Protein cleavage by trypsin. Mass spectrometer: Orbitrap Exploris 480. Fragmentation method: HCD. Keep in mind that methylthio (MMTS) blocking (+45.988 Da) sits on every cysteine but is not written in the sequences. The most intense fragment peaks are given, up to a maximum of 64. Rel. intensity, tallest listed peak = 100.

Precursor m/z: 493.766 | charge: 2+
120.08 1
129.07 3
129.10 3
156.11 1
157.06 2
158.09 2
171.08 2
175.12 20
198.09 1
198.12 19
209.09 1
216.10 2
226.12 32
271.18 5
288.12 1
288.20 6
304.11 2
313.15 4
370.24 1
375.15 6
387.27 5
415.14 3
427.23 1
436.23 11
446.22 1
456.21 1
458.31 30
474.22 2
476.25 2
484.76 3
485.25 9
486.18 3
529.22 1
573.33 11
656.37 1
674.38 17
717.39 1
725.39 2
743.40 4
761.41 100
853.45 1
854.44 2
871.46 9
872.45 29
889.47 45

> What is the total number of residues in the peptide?
It has 9 residues.

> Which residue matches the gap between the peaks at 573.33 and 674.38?
The gap comes to 101.05. The residue that fits is threonine (T), residue mass 101.05.

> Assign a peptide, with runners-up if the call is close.
1) PQSTDAVLR, probability 99%

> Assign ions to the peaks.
{"158.09": "y1-NH3", "175.12": "y1", "198.09": "int QS-H2O", "198.12": "a2", "209.09": "b2-NH3", "216.10": "int QS", "226.12": "b2", "271.18": "y2-NH3", "288.12": "int TDA", "288.20": "y2", "304.11": "int STD", "313.15": "b3", "370.24": "y3-NH3", "375.15": "int STDA", "387.27": "y3", "436.23": "y8-H2O^2", "458.31": "y4", "484.76": "prec-H2O^2", "485.25": "prec-NH3^2", "529.22": "b5", "573.33": "y5", "656.37": "y6-H2O", "674.38": "y6", "743.40": "y7-H2O", "761.41": "y7", "871.46": "y8-H2O", "872.45": "y8-NH3", "889.47": "y8"}

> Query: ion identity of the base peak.
m/z 761.41: y7, the last 7 residues (STDAVLR), charge 1+.

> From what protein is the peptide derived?
Agenet domain-containing protein (AXG93_3893s1370, A0A176WAB5), residues 521 to 529 (shared; other genes: 1).

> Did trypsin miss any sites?
No missed sites.

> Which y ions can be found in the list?
y1, y2, y3, y4, y5, y6, y7 and y8.